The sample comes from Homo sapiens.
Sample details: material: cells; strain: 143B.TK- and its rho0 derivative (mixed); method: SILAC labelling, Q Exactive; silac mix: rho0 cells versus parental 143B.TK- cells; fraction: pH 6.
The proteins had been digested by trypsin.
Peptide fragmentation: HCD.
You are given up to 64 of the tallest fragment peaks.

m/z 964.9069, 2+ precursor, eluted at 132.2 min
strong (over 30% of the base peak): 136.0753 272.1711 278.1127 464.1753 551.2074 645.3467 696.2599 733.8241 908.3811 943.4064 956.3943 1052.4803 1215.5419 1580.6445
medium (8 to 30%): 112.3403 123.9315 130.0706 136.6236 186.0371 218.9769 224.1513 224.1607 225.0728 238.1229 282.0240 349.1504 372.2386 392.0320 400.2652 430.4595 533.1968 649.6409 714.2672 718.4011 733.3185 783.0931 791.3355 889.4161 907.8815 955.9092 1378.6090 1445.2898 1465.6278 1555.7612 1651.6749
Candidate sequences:
1. (+43.01)-AYADSYYYEDGGMKPR: firm
Modified residues: carbamylation on the N-terminus; Chemical formula: C85H117N21O29S; Error: -2.8 ppm; Matched intensity: 71%; Backbone bonds with an ion: 11 of 15; Residues the ladder does not order: E9-D10, G11-M13, P15-R16
Explained peaks: 272.1711 is y2, 400.2652 is y3, 645.3467 is y6, 889.4161 is y8, 1052.4803 is y9, 1215.5419 is y10, 1378.6090 is y11, 1465.6278 is y12, 733.3185 is y12++, 1580.6445 is y13, 907.8815 is y15++, 278.1127 is b2, 349.1504 is b3, 464.1753 is b4, 551.2074 is b5, 714.2672 is b6, 533.1968 is b5-H2O, 696.2599 is b6-H2O, 955.9092 is precursor-H2O++, 956.3943 is precursor-NH3++, 136.0753 is Y immonium, 908.3811 is y15++ isotope